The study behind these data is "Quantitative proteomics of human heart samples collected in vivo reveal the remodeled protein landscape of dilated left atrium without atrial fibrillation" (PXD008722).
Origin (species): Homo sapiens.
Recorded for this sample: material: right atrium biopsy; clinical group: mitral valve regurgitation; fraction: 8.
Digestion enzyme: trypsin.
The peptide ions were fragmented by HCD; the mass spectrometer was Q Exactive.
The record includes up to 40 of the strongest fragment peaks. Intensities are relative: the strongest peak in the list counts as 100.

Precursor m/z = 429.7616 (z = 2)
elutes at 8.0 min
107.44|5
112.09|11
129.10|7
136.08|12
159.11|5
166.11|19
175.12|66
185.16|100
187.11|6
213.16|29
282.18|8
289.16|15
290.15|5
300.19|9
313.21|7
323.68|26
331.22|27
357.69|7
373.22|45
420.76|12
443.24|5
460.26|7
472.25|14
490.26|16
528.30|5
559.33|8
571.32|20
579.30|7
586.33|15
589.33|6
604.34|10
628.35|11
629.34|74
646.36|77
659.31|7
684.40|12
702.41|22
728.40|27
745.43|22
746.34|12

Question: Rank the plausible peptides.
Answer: IVSVERR (confidence 0.99)

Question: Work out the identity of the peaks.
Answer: 112.09 imm(R-NH3), 159.11 internal-VS-CO, 175.12 y1, 185.16 a2, 187.11 internal-VS, 213.16 b2, 282.18 b3-H2O, 300.19 b3, 313.21 y2-H2O, 323.68 y5^2+, 331.22 y2, 373.22 y6^2+, 420.76 prec-H2O^2+, 443.24 y3-NH3, 460.26 y3, 472.25 internal-SVER, 528.30 b5, 559.33 y4, 628.35 y5-H2O, 629.34 y5-NH3, 646.36 y5, 684.40 b6, 728.40 y6-NH3, 745.43 y6

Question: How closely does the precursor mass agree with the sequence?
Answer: theoretical_mz=429.7614; error=+0.4 ppm.

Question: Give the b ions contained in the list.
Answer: b2, b3, b5 and b6.